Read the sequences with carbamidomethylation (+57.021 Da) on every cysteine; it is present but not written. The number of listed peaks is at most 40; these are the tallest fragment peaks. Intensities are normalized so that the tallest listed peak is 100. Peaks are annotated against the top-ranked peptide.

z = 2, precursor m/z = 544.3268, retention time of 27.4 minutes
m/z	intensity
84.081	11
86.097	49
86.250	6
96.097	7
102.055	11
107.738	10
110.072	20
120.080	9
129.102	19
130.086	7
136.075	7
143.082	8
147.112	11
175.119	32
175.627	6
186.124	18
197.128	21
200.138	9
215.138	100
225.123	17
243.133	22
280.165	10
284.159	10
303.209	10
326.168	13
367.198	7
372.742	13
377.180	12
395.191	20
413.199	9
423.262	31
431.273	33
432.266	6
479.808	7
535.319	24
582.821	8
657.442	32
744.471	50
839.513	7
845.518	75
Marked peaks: {"y1": 175.12, "y2": 303.21, "y3": 431.27, "y5": 657.44, "y6": 744.47, "y6 2+": 372.74, "y7": 845.52, "y7 2+": 423.26, "y8 2+": 479.81, "b2": 243.13, "b2-H2O": 225.12, "b3-H2O": 326.17, "b4-H2O": 413.20, "a1": 102.06, "a2": 215.14, "precursor-H2O 2+": 535.32, "imm. K-NH3": 84.08, "imm. L/I": 86.10}
Proposed peptide: ELTSLIQKR
Reliability: near certain
PTMs: none
Calculated mass: 1086.6397 Da
Cleavages seen: 7 of 8
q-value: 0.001
Protein: 40S ribosomal protein S3 (ASPBRDRAFT_155391, A0A1L9UFR2)
Organism: Aspergillus brasiliensis
Neutral mass: 1086.639 Da
Residues the ladder does not order: none

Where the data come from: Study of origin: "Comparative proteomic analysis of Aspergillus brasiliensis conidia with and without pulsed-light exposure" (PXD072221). The sample was prepared from Aspergillus brasiliensis CBS 101740. Digest: trypsin. Measurements were performed with Q Exactive HF as the instrument.